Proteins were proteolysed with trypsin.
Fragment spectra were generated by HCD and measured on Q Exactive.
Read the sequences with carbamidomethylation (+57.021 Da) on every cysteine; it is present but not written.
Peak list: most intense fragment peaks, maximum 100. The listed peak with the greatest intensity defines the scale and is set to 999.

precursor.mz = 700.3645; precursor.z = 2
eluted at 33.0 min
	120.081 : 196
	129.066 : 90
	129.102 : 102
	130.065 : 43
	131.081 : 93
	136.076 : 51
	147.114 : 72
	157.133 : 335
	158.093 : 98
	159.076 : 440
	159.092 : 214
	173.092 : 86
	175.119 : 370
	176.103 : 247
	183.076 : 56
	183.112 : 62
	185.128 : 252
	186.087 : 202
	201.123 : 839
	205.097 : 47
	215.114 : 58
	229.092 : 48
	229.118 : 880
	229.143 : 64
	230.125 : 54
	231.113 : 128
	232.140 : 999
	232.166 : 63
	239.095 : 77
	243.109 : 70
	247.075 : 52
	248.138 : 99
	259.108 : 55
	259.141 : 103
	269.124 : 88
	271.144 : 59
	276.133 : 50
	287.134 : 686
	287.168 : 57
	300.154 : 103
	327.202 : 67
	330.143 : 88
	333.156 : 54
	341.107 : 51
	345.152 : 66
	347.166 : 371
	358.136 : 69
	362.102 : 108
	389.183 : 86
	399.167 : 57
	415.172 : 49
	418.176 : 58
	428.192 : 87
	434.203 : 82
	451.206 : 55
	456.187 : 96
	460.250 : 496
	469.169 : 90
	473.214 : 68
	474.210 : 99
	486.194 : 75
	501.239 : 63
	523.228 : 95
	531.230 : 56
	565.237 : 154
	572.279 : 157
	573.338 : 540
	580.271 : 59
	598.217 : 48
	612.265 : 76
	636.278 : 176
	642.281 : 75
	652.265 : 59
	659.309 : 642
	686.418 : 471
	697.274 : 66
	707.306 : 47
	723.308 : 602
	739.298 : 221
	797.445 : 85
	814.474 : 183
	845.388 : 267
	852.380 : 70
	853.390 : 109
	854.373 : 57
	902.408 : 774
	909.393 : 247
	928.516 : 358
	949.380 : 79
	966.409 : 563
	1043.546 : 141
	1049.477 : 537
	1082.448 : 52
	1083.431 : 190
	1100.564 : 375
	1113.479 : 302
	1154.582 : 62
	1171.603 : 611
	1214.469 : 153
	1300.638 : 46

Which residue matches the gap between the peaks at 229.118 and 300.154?
The difference is 71.036, which corresponds to alanine (A), residue mass 71.037.

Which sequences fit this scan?
VEAGDNQLLLDGR [0.99]

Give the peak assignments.
mz,ion
158.093,y1-NH3
175.119,y1
201.123,a2
215.114,y2-NH3
229.118,b2
232.140,y2
300.154,b3
330.143,y3-NH3
347.166,y3
358.136,internal DNQ
460.250,y4
573.338,y5
686.418,y6
697.274,b7-NH3
797.445,y7-NH3
814.474,y7
928.516,y8
1043.546,y9
1100.564,y10
1154.582,y11-NH3
1171.603,y11
1300.638,y12

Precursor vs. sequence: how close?
The calculated m/z comes out at 700.3624, for an error of +3.0 ppm.

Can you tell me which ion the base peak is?
It is y2 at m/z 232.140: the last 2 residues (GR), charge 1+.